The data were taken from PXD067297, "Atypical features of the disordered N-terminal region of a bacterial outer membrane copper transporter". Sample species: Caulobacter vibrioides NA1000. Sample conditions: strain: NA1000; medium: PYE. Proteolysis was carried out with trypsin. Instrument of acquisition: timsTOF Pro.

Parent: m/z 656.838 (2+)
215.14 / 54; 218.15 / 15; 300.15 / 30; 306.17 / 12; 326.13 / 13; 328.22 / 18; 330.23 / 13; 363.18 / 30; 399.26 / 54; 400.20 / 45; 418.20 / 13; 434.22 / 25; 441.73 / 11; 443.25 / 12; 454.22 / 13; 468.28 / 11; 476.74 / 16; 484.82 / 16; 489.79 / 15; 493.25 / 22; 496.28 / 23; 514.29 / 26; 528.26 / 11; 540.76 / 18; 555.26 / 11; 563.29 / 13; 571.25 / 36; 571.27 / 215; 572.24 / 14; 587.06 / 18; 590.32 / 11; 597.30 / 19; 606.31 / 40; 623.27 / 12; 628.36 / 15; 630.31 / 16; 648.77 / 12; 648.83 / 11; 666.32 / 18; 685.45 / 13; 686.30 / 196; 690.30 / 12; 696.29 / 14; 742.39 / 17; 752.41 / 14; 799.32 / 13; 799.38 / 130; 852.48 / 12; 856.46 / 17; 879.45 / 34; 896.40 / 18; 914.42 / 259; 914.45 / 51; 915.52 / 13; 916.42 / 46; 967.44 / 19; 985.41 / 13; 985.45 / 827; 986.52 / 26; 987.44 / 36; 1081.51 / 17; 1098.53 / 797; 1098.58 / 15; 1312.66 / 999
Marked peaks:
- y3 +GMR, 363.18
- y4 +A, 434.22
- y5 +H, 571.27
- y6 +D, 686.30
- y7 +L, 799.38
- y7^2+, 400.20
- y8 +D, 914.42
- y9 +A, 985.45
- y10 +I, 1098.53
- y11^2+ +L, 606.31
- b2 +TL, 215.14
- b3 +I, 328.22
- b4 +A, 399.26
- b5 +D, 514.29
- b7 +LD, 742.39
- b8 +H, 879.45
- y8-18, 896.40
- y9-18, 967.44
- y10-17, 1081.51
- y10-18^2+, 540.76
- y11-18^2+, 597.30
- b5-18, 496.28
- parent, 1312.66
- internal-IAD, 300.15
Best hit: TLIADLDHAGMR
Certainty: 0.99
Runners-up: none close
Modified residues: none
Calculated monoisotopic mass: 1311.6605 Da
Share of listed intensity explained: 85%
Bonds covered: 9 of 11
From protein: GTPase Obg/CgtA (cgtA, B8GYI7)
Residues: 103-114
Species: Caulobacter vibrioides
Peptide ends: one end was not made by the enzyme
Residues whose order the peaks leave open: G10-R12